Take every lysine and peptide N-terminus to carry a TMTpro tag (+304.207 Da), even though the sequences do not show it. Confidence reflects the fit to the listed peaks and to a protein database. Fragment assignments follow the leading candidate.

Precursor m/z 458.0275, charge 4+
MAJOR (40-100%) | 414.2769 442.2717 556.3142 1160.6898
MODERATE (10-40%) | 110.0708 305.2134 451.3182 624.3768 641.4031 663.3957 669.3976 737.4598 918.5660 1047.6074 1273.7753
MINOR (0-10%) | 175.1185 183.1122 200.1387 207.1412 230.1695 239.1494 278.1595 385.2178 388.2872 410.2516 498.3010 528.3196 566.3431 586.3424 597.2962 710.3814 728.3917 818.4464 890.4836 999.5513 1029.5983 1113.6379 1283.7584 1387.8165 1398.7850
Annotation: 451.3182 is y1+ +K, 566.3431 is y2+ +D, 663.3957 is y3+ +P, 410.2516 is y4++ +R, 918.5660 is y5+ +V, 1047.6074 is y6+ +E, 1160.6898 is y7+ +I, 1273.7753 is y8+ +L, 1387.8165 is y9+ +N, 442.2717 is b1+ +H, 556.3142 is b2+ +N, 669.3976 is b3+ +L, 1029.5983 is y6-H2O+, 414.2769 is a1+, 528.3196 is a2+, 641.4031 is a3+, 385.2178 is internal EVR, 498.3010 is internal IEVR, 110.0708 is H immonium, 305.2134 is intact tag
Likeliest peptide: HNLIEVRPDK, very strong, 99%
Modifications: only the fixed ones
Formula: C69[13C]14H139N19[15N]4O22
Intensity explained: 82%
Bonds covered: 9 of 9
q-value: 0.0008
Observed mass: 1828.081 Da
Order taken from the database: none

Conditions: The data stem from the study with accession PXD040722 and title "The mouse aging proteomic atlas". In terms of species, the sample is from Mus musculus. The sample: strain: C57BL/6J; genotype: wild type; mixed in run: ages 6, 15, 24 and 30 months. Proteins were digested with trypsin. Instrument | Orbitrap Fusion Lumos.